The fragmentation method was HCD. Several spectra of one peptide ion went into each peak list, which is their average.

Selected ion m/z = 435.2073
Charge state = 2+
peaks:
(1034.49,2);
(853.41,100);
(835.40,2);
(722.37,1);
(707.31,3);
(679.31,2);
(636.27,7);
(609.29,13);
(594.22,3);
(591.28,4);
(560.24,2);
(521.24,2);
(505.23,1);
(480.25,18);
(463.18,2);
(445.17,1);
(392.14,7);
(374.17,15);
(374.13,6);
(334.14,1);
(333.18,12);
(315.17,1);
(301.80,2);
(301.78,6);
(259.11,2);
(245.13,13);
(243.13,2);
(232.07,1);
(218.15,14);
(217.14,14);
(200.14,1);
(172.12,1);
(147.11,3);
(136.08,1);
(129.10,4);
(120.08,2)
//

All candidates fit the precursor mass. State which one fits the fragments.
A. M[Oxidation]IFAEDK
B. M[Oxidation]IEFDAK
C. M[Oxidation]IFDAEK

Best fit: B
Series b and y, matched ions: 3 for A, 6 for B and 3 for C.

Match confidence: near certain, 99%
Identified fragments: y4 480.25; y2 218.15; y5 609.29; y3 333.18; int(EFD) 392.14; int(EFD-H2O) 374.13; y1-H2O 129.10; y5-H2O 591.28; y1 147.11; int(EFDA) 463.18; imm. F 120.08; y3-H2O 315.17; y2-H2O 200.14; int(IEFD) 505.23; y6 722.37; int(FDA) 334.14